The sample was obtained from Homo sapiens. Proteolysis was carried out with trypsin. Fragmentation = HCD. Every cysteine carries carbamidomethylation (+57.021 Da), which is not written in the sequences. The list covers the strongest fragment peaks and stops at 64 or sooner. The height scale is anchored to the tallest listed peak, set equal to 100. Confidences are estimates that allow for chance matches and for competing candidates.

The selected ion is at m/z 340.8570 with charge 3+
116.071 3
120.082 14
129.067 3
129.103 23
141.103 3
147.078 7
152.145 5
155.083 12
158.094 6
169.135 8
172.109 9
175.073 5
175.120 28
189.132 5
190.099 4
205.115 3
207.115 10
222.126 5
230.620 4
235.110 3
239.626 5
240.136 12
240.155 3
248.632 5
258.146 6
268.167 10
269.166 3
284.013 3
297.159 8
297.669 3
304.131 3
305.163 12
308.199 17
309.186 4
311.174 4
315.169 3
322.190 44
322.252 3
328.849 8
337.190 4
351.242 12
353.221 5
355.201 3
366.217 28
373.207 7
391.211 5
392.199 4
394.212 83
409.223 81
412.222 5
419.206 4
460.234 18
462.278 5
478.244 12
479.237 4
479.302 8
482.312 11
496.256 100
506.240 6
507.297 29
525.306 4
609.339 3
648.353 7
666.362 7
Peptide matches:
- EKPGLSSFR, firm, 99%
Mods: none
Chemical formula: C45H73N13O14
Calculated monoisotopic mass: 1019.5400 Da
Share of listed intensity explained: 70%
Protein's organism: Homo sapiens
Residues the ladder does not order: E1-K2
What each peak is:
120.08 imm(F)
147.08 SS-CO internal
155.08 PG internal
158.09 y1-NH3
175.07 SS internal
175.12 y1
205.12 y3^2
207.12 SF-CO internal
235.11 SF internal
239.63 y4-H2O^2
240.14 b2-H2O
248.63 y4^2
258.15 b2
268.17 PGL internal
297.67 b6-H2O^2
305.16 y2-NH3
322.19 y2
337.19 b3-H2O
355.20 b3
373.21 y7-H2O^2
391.21 y3-H2O
392.20 y3-NH3
394.21 b4-H2O
409.22 y3
412.22 b4
478.24 y4-H2O
496.26 y4
507.30 b5-H2O
525.31 b5
609.34 y5
648.35 y6-H2O
666.36 y6